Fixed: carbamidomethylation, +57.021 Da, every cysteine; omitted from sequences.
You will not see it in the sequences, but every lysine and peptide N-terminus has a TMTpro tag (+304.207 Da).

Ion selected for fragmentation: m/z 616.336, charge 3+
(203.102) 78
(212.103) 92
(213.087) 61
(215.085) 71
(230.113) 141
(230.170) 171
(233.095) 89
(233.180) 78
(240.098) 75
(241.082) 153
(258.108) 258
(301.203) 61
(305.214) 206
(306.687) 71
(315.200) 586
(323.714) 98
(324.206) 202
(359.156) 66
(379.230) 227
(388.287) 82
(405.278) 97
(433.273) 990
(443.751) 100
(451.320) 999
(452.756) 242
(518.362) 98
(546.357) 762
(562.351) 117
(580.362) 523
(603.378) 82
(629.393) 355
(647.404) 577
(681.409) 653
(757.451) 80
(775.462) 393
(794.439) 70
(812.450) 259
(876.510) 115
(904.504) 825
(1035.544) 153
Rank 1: QLTQEMMTEK, 0.99
Molecular formula: C66[13C]14H137N15[15N]4O25S2; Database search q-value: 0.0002; Protein match: Kinectin (KTN1, Q86UP2); Position in protein: 357-366; Protein's organism: Homo sapiens; Residues the ladder does not order: none
What each peak is: y1+ = 451.32; y2+ = 580.36; y3+ = 681.41; y4+ = 812.45; b1+ = 433.27; b2+ = 546.36; b3+ = 647.40; b4+ = 775.46; b5+ = 904.50; b6+ = 1035.54; y2-H2O+ = 562.35; y4-H2O+ = 794.44; b3-H2O+ = 629.39; b4-H2O+ = 757.45; a1+ = 405.28; a2+ = 518.36; a5+ = 876.51; internal-TQ-H2O = 212.10; internal-MT-H2O = 215.09; internal-TQ = 230.11; internal-MT = 233.10; internal-QE-H2O = 240.10; internal-QE = 258.11; internal-TQE = 359.16; whole tag = 305.21

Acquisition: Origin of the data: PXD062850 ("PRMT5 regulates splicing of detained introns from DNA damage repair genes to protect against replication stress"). The biological source of the sample is Homo sapiens. The study asks why Merkel cell carcinoma cells are sensitive to PRMT5 inhibition. Cells were treated with a PRMT5 inhibitor for 4, 8 or 12 days and profiled by multiplexed TMT proteomics, alongside CRISPR screening and transcriptome analysis of detained intron splicing. Conditions of this sample: material: Merkel cell carcinoma cells. Digestion protease: trypsin. For these measurements the instrument was Orbitrap Eclipse and fragmentation was done by HCD.